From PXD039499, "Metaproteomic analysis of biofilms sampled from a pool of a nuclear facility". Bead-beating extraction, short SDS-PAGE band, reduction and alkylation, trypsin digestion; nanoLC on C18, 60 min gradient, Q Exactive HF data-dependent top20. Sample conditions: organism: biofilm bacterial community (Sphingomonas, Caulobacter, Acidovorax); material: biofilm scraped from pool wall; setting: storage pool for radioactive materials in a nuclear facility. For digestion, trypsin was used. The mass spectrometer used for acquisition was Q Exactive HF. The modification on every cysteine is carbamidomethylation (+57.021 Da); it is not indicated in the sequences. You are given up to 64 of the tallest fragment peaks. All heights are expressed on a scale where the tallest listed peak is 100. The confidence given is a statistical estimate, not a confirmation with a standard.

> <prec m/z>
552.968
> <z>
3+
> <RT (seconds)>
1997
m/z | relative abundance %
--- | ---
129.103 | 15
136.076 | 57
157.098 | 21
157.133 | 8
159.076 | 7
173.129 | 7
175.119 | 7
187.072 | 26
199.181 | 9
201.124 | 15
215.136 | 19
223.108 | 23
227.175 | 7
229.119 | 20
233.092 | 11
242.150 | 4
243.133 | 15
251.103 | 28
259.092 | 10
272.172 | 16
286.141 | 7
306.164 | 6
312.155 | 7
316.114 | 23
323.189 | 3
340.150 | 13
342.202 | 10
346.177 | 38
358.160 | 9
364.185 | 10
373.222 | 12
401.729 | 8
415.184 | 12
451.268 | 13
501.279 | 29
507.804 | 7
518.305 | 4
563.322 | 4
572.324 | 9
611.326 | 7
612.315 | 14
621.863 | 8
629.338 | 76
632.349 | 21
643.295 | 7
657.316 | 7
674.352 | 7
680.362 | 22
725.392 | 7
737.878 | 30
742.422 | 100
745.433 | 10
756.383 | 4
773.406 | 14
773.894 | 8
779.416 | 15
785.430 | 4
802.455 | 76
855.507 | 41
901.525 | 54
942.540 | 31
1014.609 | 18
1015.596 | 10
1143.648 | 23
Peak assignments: 518.31 -> y4, 632.35 -> y5 +N, 745.43 -> y6 +I, 373.22 -> y6^2, 802.46 -> y7 +G, 401.73 -> y7^2, 901.53 -> y8 +V, 451.27 -> y8^2, 1014.61 -> y9 +I, 507.80 -> y9^2, 1143.65 -> y10 +E, 572.32 -> y10^2, 621.86 -> y11^2 +V, 779.42 -> y14^2 +GEE, 157.10 -> b2 +VG, 286.14 -> b3 +E, 415.18 -> b4 +E, 643.30 -> b6 +VE, 756.38 -> b7 +I, 501.28 -> y4-NH3, 785.43 -> y7-NH3, 563.32 -> y10-H2O^2, 129.10 -> a2, 316.11 -> int. GEE, 340.15 -> int. EEV-H2O, 342.20 -> int. VEI, 358.16 -> int. EEV
Hits: {"VGEEVEIVGINNTRK": 0.99}
PTMs: none
Formula: C70H121N21O25
Precursor neutral mass: 1655.882 Da
Stretches of unproven order: N12-K15
Looks chimeric with: YSILQQTPR [z=2] - 175.12 -> y1, 251.10 -> b2, 272.17 -> y2, 364.19 -> b3, 629.34 -> y5, 742.42 -> y6, 855.51 -> y7, 942.54 -> y8